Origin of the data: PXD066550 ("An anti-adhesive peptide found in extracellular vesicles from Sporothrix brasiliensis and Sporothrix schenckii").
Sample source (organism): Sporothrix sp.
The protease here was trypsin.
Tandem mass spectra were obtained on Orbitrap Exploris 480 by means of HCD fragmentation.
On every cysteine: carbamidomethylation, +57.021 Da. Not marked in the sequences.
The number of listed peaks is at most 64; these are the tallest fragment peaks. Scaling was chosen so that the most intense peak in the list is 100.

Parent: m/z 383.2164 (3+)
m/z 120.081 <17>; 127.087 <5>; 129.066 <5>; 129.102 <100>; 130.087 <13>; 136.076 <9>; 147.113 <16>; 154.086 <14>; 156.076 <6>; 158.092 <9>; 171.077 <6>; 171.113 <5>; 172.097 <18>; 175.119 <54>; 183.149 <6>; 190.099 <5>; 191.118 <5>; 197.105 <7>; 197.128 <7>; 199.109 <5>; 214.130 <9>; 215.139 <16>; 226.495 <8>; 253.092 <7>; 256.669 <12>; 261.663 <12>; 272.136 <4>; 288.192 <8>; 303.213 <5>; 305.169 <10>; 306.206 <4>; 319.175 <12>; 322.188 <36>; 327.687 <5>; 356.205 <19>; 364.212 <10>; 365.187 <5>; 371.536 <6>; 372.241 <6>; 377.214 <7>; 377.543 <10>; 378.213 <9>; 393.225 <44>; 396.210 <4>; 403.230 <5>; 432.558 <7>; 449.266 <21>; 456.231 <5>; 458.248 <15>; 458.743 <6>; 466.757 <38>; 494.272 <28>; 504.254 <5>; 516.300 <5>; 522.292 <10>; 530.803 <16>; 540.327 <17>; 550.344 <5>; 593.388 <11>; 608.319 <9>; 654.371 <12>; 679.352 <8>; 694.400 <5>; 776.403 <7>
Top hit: SKRPANTAFR (99%)
Precursor error: +1.4 ppm | Bond coverage: 9 of 9 | Precursor neutral mass: 1146.627 Da
Fragment annotation:
m/z 120.081 <17> = immonium F; 127.087 <5> = n/a; 129.066 <5> = n/a; 129.102 <100> = n/a; 130.087 <13> = n/a; 136.076 <9> = n/a; 147.113 <16> = n/a; 154.086 <14> = n/a; 156.076 <6> = n/a; 158.092 <9> = y1-NH3; 171.077 <6> = n/a; 171.113 <5> = n/a; 172.097 <18> = n/a; 175.119 <54> = y1; 183.149 <6> = n/a; 190.099 <5> = n/a; 191.118 <5> = n/a; 197.105 <7> = n/a; 197.128 <7> = n/a; 199.109 <5> = b2-NH3; 214.130 <9> = n/a; 215.139 <16> = n/a; 226.495 <8> = n/a; 253.092 <7> = n/a; 256.669 <12> = n/a; 261.663 <12> = b5-H2O²⁺; 272.136 <4> = n/a; 288.192 <8> = n/a; 303.213 <5> = n/a; 305.169 <10> = n/a; 306.206 <4> = n/a; 319.175 <12> = b6-NH3²⁺; 322.188 <36> = y2; 327.687 <5> = b6²⁺; 356.205 <19> = n/a; 364.212 <10> = n/a; 365.187 <5> = n/a; 371.536 <6> = n/a; 372.241 <6> = b3; 377.214 <7> = p-H2O³⁺; 377.543 <10> = p-NH3³⁺; 378.213 <9> = b7²⁺; 393.225 <44> = y3; 396.210 <4> = n/a; 403.230 <5> = n/a; 432.558 <7> = n/a; 449.266 <21> = n/a; 456.231 <5> = n/a; 458.248 <15> = y8-NH3²⁺; 458.743 <6> = n/a; 466.757 <38> = y8²⁺; 494.272 <28> = y4; 504.254 <5> = n/a; 516.300 <5> = n/a; 522.292 <10> = y9-NH3²⁺; 530.803 <16> = y9²⁺; 540.327 <17> = b5; 550.344 <5> = n/a; 593.388 <11> = n/a; 608.319 <9> = y5; 654.371 <12> = b6; 679.352 <8> = y6; 694.400 <5> = n/a; 776.403 <7> = y7